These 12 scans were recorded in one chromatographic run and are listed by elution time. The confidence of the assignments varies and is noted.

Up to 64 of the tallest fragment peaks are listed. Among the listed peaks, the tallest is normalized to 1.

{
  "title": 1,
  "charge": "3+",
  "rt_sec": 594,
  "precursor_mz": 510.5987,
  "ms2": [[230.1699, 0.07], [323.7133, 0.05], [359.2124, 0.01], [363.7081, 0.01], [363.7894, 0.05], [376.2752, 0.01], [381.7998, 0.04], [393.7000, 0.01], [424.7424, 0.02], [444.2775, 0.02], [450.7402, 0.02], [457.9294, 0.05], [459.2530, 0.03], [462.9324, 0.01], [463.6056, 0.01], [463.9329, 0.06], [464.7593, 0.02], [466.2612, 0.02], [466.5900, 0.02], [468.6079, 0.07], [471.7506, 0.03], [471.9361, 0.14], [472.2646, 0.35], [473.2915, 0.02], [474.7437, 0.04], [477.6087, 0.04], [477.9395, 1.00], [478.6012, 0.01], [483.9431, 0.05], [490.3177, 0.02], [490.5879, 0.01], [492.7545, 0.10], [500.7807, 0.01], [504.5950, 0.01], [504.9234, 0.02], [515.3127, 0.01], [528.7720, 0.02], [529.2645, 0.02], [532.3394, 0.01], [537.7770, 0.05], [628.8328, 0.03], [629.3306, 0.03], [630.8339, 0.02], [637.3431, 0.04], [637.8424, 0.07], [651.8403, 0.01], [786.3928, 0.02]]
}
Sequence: [+229.1629]-ERS[+79.9663]SDRNK[+229.1629]
Confidence: high, 90%
Other contenders: [+229.1629]-ERSS[+79.9663]DRNK[+229.1629] (very low, 10%)
Positional isomers that this scan does not fully resolve.
Precursor mass error: -1.4 ppm; Bond coverage: 6 of 7; From protein: RNA-binding protein 25 (Rbm25, B2RY56); Residues the ladder does not order: S4-D5
Ions assigned under the best match: tag ion 230.1699, y_3^2+ 323.7133, b_1 359.2124, y_1 376.2752, b_5-H3PO4^2+ 393.7000, y_5^2+ 424.7424, y_6-H3PO4^2+ 459.2530, b_6-H3PO4^2+ 471.7506, y_2-NH3 473.2915, precursor-H3PO4^3+ 477.9395, y_2 490.3177, precursor-H2O^3+ 504.5950, precursor-NH3^3+ 504.9234, b_2 515.3127, b_7-H3PO4^2+ 528.7720, b_5-H3PO4 786.3928

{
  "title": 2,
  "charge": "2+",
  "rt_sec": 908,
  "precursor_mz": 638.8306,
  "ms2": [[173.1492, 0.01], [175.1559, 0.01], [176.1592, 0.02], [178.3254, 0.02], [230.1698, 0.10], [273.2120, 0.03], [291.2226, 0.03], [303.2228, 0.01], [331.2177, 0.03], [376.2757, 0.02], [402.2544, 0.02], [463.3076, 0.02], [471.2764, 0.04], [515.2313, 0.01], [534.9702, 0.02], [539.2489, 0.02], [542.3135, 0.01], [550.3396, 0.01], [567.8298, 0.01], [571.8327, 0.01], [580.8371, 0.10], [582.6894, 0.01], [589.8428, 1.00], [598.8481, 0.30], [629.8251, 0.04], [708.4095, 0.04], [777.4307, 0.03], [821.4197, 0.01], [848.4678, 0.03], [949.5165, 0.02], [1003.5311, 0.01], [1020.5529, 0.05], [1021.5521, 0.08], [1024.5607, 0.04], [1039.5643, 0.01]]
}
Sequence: [+229.1629]-TAS[+79.9663]ASSSK[+229.1629]
Confidence: very high, 99%
Precursor mass error: -0.9 ppm; Bond coverage: 6 of 7; From protein: Hyccin 2 (Hycc2, Q8C729); Residues the ladder does not order: A4-S5
Ions assigned: tag ion 230.1698, a_1 303.2228, b_1 331.2177, y_1 376.2757, b_2 402.2544, y_2 463.3076, b_3-H3PO4 471.2764, b_4-H3PO4 542.3135, y_3 550.3396, precursor-H3PO4^2+ 589.8428, precursor-H2O^2+ 629.8251, y_5 708.4095, y_6-H3PO4 777.4307, y_7-H3PO4 848.4678

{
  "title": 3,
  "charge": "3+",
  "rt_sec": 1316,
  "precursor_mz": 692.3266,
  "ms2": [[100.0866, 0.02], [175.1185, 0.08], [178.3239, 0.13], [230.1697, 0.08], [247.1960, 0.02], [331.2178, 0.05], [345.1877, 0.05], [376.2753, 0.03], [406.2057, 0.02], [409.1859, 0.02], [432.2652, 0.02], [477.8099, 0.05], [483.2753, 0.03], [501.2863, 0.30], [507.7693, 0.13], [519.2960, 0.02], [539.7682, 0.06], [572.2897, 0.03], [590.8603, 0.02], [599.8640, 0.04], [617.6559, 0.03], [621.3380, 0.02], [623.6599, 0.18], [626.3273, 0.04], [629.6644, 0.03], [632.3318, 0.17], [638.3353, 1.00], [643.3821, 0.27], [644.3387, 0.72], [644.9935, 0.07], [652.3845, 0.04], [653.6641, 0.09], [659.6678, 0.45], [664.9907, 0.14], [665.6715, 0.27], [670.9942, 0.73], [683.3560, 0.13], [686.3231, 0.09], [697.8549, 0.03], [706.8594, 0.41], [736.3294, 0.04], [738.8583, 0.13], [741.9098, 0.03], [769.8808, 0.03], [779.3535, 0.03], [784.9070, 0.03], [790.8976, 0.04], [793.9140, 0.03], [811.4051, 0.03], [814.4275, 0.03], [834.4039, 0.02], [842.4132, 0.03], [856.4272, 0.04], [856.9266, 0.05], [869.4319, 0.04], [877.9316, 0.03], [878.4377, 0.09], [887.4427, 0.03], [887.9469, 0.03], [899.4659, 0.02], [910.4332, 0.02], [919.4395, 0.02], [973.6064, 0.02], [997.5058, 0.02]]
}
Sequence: [+229.1629]-TTS[+79.9663]PTAESVRPTESM[+15.9949]R
Confidence: high, 85%
Other contenders: none of these (very low, 15%)
Precursor mass error: -1.2 ppm; Bond coverage: 7 of 15; From protein: Hormone-sensitive lipase (Lipe, P54310); Residues the ladder does not order: P4-E7, S8-R10, P11-E13, S14-M15
Ions assigned: y_1 175.1185, tag ion 230.1697, b_1 331.2178, y_3-CH4SO 345.1877, y_3 409.1859, b_2 432.2652, b_3-H3PO4 501.2863, y_9-CH4SO^2+ 507.7693, y_9^2+ 539.7682, b_10-H3PO4^2+ 621.3380, precursor-H3PO4^3+ 659.6678, precursor-CH4SO^3+ 670.9942, precursor-H2O^3+ 686.3231, y_13-CH4SO^2+ 706.8594, y_6 736.3294, y_13^2+ 738.8583, b_5-H2O 779.3535, b_13-H3PO4^2+ 784.9070, b_7-H3PO4 899.4659

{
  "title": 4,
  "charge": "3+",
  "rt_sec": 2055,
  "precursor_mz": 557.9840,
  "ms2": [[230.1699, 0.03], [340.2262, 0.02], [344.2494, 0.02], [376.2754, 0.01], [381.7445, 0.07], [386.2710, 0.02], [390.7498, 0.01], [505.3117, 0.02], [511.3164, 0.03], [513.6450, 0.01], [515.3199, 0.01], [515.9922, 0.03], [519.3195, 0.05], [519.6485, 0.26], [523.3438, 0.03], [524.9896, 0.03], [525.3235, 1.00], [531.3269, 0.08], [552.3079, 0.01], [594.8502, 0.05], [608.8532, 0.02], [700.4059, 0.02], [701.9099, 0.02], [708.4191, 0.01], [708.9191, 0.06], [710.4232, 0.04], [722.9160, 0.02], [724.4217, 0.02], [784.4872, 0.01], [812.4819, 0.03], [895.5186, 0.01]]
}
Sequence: [+229.1629]-RPISET[+79.9663]RFK[+229.1629]
Confidence: high, 85%
Other contenders: [+229.1629]-RPIS[+79.9663]ETRFK[+229.1629] (very low, 10%)
Positional isomers that this scan does not fully resolve.
Precursor mass error: +1.6 ppm; Bond coverage: 5 of 8; From protein: Titin (Ttn, A2ASS6); Residues the ladder does not order: P2-E5
Ions assigned under the best match: tag ion 230.1699, y_3^2+ 340.2262, y_1 376.2754, y_4-H3PO4^2+ 381.7445, b_1 386.2710, y_2 523.3438, precursor-H3PO4^3+ 525.3235, precursor-NH3^3+ 552.3079, y_8-H3PO4^2+ 594.8502, a_5 784.4872, b_5 812.4819, b_6-H3PO4 895.5186

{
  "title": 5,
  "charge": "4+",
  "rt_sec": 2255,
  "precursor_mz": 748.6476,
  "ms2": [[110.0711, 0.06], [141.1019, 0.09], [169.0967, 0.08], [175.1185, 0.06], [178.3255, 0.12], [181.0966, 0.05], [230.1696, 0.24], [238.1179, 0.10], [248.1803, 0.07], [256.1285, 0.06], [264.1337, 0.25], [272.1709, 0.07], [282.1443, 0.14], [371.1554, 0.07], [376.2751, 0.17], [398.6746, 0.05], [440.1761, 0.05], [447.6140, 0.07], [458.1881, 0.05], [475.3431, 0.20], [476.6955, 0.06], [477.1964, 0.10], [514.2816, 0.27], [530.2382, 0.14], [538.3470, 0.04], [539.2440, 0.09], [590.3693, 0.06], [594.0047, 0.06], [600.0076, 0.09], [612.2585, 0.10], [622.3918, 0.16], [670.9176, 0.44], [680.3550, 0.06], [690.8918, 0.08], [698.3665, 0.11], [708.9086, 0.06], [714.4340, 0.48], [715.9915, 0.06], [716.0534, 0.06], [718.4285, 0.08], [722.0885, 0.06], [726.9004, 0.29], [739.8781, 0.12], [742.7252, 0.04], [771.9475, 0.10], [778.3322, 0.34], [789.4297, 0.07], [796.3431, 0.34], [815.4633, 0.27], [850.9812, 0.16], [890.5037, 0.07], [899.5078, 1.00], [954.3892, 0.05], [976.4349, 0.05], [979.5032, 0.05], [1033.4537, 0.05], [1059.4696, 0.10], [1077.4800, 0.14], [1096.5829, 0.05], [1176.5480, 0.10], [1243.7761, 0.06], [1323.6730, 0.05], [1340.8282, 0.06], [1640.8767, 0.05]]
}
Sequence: [+229.1629]-SS[+79.9663]QPSPTTVPASDSPPAK[+229.1629]QDVK[+229.1629]
Confidence: moderate, 70%
Other contenders: [+229.1629]-S[+79.9663]SQPSPTTVPASDSPPAK[+229.1629]QDVK[+229.1629] (very low, 30%)
Positional isomers that this scan does not fully resolve.
From protein: MAP7 domain-containing protein 1 (Map7d1, A2AJI0)
Ions assigned under the best match: int. PA-CO 141.1019, int. PA 169.0967, tag ion 230.1696, int. PAS-H2O 238.1179, int. PAS 256.1285, int. PSP-H2O 264.1337, int. PSP 282.1443, int. PASD 371.1554, y_1 376.2751, y_8^3+ 447.6140, int. PASDS 458.1881, y_2 475.3431, b_3-H3PO4 514.2816, y_5^2+ 538.3470, y_3 590.3693, y_13^3+ 600.0076, b_3 612.2585, y_7^2+ 622.3918, y_8^2+ 670.9176, b_5-H3PO4 698.3665, y_9^2+ 714.4340, y_4 718.4285, y_10^2+ 771.9475, b_5-H2O 778.3322, b_5 796.3431, y_11^2+ 815.4633, y_12^2+ 850.9812, y_13-H2O^2+ 890.5037, y_13^2+ 899.5078, b_7-H2O 976.4349, b_8-H2O 1077.4800, b_9-H3PO4 1096.5829, b_9-H2O 1176.5480, y_7 1243.7761, y_8 1340.8282

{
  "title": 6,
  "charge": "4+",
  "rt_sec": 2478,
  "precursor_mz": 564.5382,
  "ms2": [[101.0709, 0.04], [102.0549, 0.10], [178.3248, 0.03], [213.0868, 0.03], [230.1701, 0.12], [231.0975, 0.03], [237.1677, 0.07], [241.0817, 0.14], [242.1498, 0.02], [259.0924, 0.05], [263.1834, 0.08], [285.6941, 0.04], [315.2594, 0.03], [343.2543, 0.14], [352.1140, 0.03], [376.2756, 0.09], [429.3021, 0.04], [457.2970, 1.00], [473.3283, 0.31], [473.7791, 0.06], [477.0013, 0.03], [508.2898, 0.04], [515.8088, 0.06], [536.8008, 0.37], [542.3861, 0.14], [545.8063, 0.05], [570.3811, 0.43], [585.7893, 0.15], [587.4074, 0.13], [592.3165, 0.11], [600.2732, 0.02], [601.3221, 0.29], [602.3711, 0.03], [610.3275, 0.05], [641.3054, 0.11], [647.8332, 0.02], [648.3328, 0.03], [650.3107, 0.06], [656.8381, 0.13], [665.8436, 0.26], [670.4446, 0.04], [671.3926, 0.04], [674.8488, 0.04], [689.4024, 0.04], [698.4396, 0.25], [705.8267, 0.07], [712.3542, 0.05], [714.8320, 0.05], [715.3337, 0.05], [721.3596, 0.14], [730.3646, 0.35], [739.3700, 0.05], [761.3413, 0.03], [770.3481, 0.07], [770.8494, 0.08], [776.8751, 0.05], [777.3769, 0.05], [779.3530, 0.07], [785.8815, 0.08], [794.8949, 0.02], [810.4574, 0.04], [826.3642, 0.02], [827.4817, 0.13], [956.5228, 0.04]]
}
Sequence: [+229.1629]-LNLQEEEGS[+79.9663]TRSEPK[+229.1629]
Confidence: high, 90%
Other contenders: [+229.1629]-LNLQEEEGST[+79.9663]RSEPK[+229.1629] (very low, 5%)
Positional isomers that this scan does not fully resolve.
Precursor mass error: -0.5 ppm; Bond coverage: 12 of 14; From protein: Ankyrin-3 (Ank3, G5E8K5); Residues the ladder does not order: G8-S9, T10-R11
Ions assigned under the best match: immonium Q 101.0709, immonium E 102.0549, tag ion 230.1701, int. EE-CO 231.0975, y_2^2+ 237.1677, int. EE-H2O 241.0817, int. LQ 242.1498, int. EE 259.0924, a_1 315.2594, b_1 343.2543, y_1 376.2756, a_2 429.3021, b_2 457.2970, y_2 473.3283, y_6^2+ 473.7791, y_7-H3PO4^2+ 508.2898, y_8-H3PO4^2+ 536.8008, a_3 542.3861, b_3 570.3811, y_8^2+ 585.7893, y_9-H3PO4^2+ 601.3221, y_3 602.3711, y_9-H2O^2+ 641.3054, y_9^2+ 650.3107, y_10-H3PO4^2+ 665.8436, a_4 670.4446, y_4-H2O 671.3926, y_4 689.4024, b_4 698.4396, y_10-H2O^2+ 705.8267, y_10^2+ 714.8320, y_10^2+ isotope 715.3337, y_11-H3PO4^2+ 730.3646, y_11-H2O^2+ 770.3481, y_11-H2O^2+ isotope 770.8494, y_11^2+ 779.3530, b_5-NH3 810.4574, b_5 827.4817, b_6 956.5228

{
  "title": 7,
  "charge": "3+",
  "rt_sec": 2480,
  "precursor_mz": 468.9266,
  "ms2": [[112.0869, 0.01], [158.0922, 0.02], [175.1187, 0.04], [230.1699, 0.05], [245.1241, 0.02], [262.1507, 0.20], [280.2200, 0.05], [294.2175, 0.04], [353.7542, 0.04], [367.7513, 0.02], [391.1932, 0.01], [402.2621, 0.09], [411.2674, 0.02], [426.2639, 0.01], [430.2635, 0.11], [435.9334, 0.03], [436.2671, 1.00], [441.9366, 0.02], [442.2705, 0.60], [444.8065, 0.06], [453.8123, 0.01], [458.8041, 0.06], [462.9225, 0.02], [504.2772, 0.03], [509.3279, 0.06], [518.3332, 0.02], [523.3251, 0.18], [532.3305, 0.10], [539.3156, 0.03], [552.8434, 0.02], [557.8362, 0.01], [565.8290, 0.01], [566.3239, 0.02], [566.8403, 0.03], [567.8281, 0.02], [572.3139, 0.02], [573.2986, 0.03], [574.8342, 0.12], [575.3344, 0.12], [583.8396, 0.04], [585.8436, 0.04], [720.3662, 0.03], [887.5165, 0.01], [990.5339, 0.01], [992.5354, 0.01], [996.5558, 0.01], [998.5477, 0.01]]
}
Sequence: [+229.1629]-K[+229.1629]FS[+79.9663]LESR
Confidence: very high, 99%
Precursor mass error: +0.0 ppm; Bond coverage: 6 of 6; From protein: Obscurin (Obscn, A2AAJ9); Residues the ladder does not order: none
Ions assigned: immonium R-NH3 112.0869, y_1-NH3 158.0922, y_1 175.1187, tag ion 230.1699, y_2-NH3 245.1241, y_2 262.1507, b_1^2+ 294.2175, b_2^2+ 367.7513, y_3 391.1932, b_3-H3PO4^2+ 402.2621, precursor-H3PO4^3+ 436.2671, b_4-H3PO4^2+ 458.8041, precursor-H2O^3+ 462.9225, y_4 504.2772, b_5-H3PO4^2+ 523.3251, b_6-H3PO4^2+ 566.8403, b_5^2+ 572.3139, y_5-H3PO4 573.2986, y_6-H3PO4 720.3662

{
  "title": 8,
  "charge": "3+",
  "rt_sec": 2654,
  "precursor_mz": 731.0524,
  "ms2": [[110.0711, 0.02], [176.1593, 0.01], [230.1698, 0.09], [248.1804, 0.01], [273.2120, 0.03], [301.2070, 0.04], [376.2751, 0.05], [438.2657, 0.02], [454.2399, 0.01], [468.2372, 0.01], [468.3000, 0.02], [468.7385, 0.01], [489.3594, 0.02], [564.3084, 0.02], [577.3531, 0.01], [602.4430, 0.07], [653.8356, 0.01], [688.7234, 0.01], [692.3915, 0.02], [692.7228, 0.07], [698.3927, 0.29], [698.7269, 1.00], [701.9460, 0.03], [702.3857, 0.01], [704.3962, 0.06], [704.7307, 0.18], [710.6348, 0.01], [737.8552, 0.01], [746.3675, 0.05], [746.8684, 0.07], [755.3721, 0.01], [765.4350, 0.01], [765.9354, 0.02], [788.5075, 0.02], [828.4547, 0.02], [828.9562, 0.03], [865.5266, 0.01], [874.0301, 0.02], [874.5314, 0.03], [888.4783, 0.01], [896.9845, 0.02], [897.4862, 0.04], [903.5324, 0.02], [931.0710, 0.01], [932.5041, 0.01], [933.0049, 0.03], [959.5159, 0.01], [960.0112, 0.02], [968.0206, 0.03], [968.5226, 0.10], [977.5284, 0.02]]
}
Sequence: [+229.1629]-AHGS[+79.9663]FSHVRDADLLK[+229.1629]
Confidence: high, 90%
Other contenders: [+229.1629]-AHGSFS[+79.9663]HVRDADLLK[+229.1629] (very low, 5%)
Positional isomers that this scan does not fully resolve.
Precursor mass error: +0.1 ppm; Bond coverage: 8 of 14; From protein: EH domain-binding protein 1-like protein 1 (Ehbp1l1, Q99MS7); Residues the ladder does not order: G3-S4, F5-R9, A11-D12
Ions assigned under the best match: immonium H 110.0711, tag ion 230.1698, a_1 273.2120, b_1 301.2070, y_1 376.2751, b_2 438.2657, b_7-H3PO4^2+ 468.2372, b_7-H3PO4^2+ isotope 468.7385, y_2 489.3594, b_4-H3PO4 564.3084, y_3 602.4430, precursor-H3PO4^3+ 698.3927, b_12-H3PO4^2+ 746.3675, b_12-H3PO4^2+ isotope 746.8684, y_11^2+ 765.4350, y_11^2+ isotope 765.9354, y_5 788.5075, y_13-H3PO4^2+ 828.4547, y_13-H3PO4^2+ isotope 828.9562, y_14-H3PO4^2+ 896.9845, y_14-H3PO4^2+ isotope 897.4862, y_6 903.5324

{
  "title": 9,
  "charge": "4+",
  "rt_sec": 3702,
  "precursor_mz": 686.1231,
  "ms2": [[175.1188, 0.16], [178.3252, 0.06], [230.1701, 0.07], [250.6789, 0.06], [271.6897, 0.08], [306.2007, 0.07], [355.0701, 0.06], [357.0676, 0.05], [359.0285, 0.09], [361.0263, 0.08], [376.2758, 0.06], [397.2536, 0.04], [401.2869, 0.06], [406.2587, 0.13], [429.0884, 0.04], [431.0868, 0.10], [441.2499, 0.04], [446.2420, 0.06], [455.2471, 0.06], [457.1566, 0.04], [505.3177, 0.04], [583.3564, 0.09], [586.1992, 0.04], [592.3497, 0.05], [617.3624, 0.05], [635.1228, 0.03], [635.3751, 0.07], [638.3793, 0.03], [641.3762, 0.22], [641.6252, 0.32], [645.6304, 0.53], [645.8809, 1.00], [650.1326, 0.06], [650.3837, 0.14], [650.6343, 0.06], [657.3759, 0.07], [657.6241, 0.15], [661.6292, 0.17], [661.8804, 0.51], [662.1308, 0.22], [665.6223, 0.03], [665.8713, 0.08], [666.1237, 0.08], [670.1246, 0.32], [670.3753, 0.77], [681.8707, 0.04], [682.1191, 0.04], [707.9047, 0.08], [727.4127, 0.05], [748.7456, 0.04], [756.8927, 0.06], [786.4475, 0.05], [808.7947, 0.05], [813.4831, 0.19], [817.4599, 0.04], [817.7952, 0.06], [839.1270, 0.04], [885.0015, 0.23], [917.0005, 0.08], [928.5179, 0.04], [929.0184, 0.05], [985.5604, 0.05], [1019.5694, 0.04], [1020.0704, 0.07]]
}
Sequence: [+229.1629]-RRSLS[+79.9663]PTYIELM[+15.9949]RPVSELIR
Confidence: low, 50%
Other contenders: [+229.1629]-RRS[+79.9663]LSPTYIELM[+15.9949]RPVSELIR (low, 40%)
Positional isomers that this scan does not fully resolve.
From protein: Titin (Ttn, A2ASS6)
Ions assigned under the best match: y_1 175.1188, tag ion 230.1701, b_2^2+ 271.6897, b_3-H2O^2+ 306.2007, y_3 401.2869, b_5-H3PO4^2+ 406.2587, b_5-H2O^2+ 446.2420, b_5^2+ 455.2471, y_5 617.3624, precursor-H3PO4^4+ 661.6292, precursor-H3PO4^4+ isotope 661.8804, precursor-H3PO4^4+ 2nd isotope 662.1308, precursor-CH4SO^4+ 670.1246, precursor-CH4SO^4+ isotope 670.3753, precursor-NH3^4+ 681.8707, precursor-NH3^4+ isotope 682.1191, b_10-H3PO4^2+ 707.9047, y_12-H2O^2+ 727.4127, b_10^2+ 756.8927, y_7 813.4831, y_15-CH4SO^2+ 885.0015, y_15^2+ 917.0005

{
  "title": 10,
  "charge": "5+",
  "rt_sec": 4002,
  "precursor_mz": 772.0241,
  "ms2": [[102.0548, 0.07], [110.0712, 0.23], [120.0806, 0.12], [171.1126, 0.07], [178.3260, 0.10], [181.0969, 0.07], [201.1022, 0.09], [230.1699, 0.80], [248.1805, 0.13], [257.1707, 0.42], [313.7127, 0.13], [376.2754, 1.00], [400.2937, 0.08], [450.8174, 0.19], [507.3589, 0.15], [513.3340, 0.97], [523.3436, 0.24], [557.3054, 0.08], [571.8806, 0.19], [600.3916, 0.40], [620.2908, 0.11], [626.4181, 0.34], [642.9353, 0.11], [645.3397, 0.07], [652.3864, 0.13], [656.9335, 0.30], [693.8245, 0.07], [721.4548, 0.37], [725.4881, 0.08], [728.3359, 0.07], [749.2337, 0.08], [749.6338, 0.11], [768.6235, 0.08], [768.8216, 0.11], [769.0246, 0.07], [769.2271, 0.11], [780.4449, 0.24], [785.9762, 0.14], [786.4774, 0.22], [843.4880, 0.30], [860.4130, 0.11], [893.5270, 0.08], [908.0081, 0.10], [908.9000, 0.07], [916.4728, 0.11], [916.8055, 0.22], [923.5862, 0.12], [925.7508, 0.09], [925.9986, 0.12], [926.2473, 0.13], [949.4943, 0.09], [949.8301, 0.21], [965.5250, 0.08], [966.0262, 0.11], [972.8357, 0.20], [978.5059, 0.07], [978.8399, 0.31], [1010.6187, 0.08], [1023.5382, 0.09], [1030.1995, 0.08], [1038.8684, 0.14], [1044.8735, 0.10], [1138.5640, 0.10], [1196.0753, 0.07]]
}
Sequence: [+229.1629]-VK[+229.1629]LTLEGLEEDEDDDDDK[+229.1629]VSPTVLHK[+229.1629]
Confidence: very high, 99%
Precursor mass error: +0.7 ppm; Bond coverage: 18 of 25; From protein: Glycerophosphocholine phosphodiesterase GPCPD1 (Gpcpd1, Q8C0L9); Residues the ladder does not order: V1-L3, D14-K18, P21-T22
Ions assigned: immonium E 102.0548, immonium H 110.0712, int. GL 171.1126, tag ion 230.1699, y_2^2+ 257.1707, y_3^2+ 313.7127, y_1 376.2754, b_3^2+ 400.2937, b_4^2+ 450.8174, b_5^2+ 507.3589, y_2 513.3340, b_6^2+ 571.8806, b_7^2+ 600.3916, y_3 626.4181, b_8^2+ 656.9335, b_9^2+ 721.4548, y_4 725.4881, precursor-NH3^5+ 768.6235, precursor-NH3^5+ isotope 768.8216, precursor-NH3^5+ 2nd isotope 769.0246, precursor-NH3^5+ 3rd isotope 769.2271, b_10^2+ 785.9762, b_10^2+ isotope 786.4774, b_11^2+ 843.4880, b_12^2+ 908.0081, b_18^3+ 916.4728, b_18^3+ isotope 916.8055, y_6 923.5862, b_19^3+ 949.4943, b_19^3+ isotope 949.8301, b_13^2+ 965.5250, b_13^2+ isotope 966.0262, b_20^3+ 978.5059, y_7 1010.6187

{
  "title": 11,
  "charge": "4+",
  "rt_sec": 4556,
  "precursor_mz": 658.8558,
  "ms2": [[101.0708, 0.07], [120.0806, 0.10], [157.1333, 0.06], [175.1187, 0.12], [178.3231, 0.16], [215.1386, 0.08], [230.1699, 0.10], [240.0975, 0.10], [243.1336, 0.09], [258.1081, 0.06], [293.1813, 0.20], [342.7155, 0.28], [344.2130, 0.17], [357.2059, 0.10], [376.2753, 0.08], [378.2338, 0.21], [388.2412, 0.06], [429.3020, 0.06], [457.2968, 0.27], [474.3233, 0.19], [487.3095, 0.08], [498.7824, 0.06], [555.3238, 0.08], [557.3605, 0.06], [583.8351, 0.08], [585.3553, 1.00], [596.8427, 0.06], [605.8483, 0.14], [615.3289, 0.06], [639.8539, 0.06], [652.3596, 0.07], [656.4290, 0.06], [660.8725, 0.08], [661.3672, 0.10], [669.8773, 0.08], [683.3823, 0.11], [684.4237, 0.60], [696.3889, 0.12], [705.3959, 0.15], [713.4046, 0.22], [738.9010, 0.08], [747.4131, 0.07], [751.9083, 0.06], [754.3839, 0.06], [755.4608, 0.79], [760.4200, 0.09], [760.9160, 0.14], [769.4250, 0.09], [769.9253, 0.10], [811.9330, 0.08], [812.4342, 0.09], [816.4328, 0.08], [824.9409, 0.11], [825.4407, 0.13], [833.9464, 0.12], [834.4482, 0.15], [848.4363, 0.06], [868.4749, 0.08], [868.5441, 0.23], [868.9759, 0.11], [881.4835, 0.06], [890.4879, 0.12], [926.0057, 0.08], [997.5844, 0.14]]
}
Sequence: [+229.1629]-NLQVALEQAQTILTS[+79.9663]PEVGRR
Confidence: high, 85%
Other contenders: [+229.1629]-NLQVALEQAQTILT[+79.9663]SPEVGRR (very low, 10%)
Positional isomers that this scan does not fully resolve.
Precursor mass error: -0.3 ppm; Bond coverage: 12 of 20; From protein: Nesprin-1 (Syne1, Q6ZWR6); Residues the ladder does not order: A9-S15, P16-E17, G19-R20
Ions assigned under the best match: immonium Q 101.0708, y_1 175.1187, int. TI 215.1386, tag ion 230.1699, int. EQ-H2O 240.0975, int. LE 243.1336, int. EQ 258.1081, b_1 344.2130, y_6^2+ 357.2059, y_3 388.2412, a_2 429.3020, b_2 457.2968, y_4 487.3095, y_9-H3PO4^2+ 498.7824, y_10-H3PO4^2+ 555.3238, a_3 557.3605, b_3 585.3553, y_11-H3PO4^2+ 605.8483, a_4 656.4290, y_12-H3PO4^2+ 669.8773, b_4 684.4237, y_13-H3PO4^2+ 705.3959, y_6 713.4046, y_13^2+ 754.3839, b_5 755.4608, y_14-H3PO4^2+ 769.4250, y_14-H3PO4^2+ isotope 769.9253, y_15-H3PO4^2+ 833.9464, y_15-H3PO4^2+ isotope 834.4482, b_6 868.5441, y_16-H3PO4^2+ 890.4879, y_17-H3PO4^2+ 926.0057, b_7 997.5844

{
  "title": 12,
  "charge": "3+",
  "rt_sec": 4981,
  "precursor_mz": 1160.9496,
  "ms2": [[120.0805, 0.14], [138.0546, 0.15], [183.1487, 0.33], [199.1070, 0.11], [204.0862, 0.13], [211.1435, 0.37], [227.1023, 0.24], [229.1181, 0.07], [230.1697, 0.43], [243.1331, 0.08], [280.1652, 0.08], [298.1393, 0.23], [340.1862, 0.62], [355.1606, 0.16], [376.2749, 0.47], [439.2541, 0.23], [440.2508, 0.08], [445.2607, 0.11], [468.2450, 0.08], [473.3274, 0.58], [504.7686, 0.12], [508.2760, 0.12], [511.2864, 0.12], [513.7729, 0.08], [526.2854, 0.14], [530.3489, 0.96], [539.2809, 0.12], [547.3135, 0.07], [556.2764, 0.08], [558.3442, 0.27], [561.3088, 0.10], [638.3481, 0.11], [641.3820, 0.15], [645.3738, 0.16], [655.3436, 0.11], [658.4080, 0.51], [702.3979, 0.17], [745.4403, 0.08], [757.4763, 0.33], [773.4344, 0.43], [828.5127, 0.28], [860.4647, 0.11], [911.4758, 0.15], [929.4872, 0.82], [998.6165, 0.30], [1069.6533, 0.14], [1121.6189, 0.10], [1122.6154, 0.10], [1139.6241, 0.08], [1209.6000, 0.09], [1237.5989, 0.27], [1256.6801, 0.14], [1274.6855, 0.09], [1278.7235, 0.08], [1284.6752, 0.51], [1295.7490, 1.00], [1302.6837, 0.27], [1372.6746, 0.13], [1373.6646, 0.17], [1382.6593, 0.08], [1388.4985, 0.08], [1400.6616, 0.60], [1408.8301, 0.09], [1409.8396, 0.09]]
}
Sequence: [+229.1629]-GSALSGASS[+79.9663]PLYPLEVSFLPEAGLAVQGPK[+229.1629]
Confidence: very high, 98%
Precursor mass error: -2.6 ppm; Bond coverage: 18 of 29; From protein: Nascent polypeptide-associated complex subunit alpha, muscle-specific form (Naca, P70670); Residues the ladder does not order: G1-A3, S9-L11, P13-F18, P20-E21, G23-L24
Ions assigned: immonium F 120.0805, int. PL-CO 183.1487, int. PE-CO 199.1070, int. PL 211.1435, int. PE 227.1023, int. EV 229.1181, tag ion 230.1697, int. LE 243.1331, int. PEA 298.1393, int. PLE 340.1862, int. PEAG 355.1606, y_1 376.2749, int. PLEV 439.2541, b_3 445.2607, int. PEAGL 468.2450, y_2 473.3274, int. PLEVS 526.2854, y_3 530.3489, int. PEAGLA 539.2809, b_4 558.3442, y_4-NH3 641.3820, b_5 645.3738, y_4 658.4080, b_6 702.3979, a_7 745.4403, y_5 757.4763, b_7 773.4344, y_6 828.5127, b_8 860.4647, b_9-H3PO4 929.4872, y_8 998.6165, y_9 1069.6533, y_19^2+ 1122.6154, b_11-H3PO4 1139.6241, a_11 1209.6000, b_11 1237.5989, y_11-NH3 1278.7235, y_11 1295.7490, b_12-H3PO4 1302.6837, a_12 1372.6746, b_12-H2O 1382.6593, b_12 1400.6616, y_12 1408.8301, y_12 isotope 1409.8396

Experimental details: Sample organism: Mus musculus. Recorded for this sample: strain: C57BL/6J; material: quadriceps muscle; extract: TiO2 phosphopeptide enrichment (acetyl-lysine flow-through); sex: female; mixed groups: young, aged, aged + Corylin, pooled reference. The digesting enzyme was trypsin. What were the spectra measured on? Orbitrap Fusion Lumos.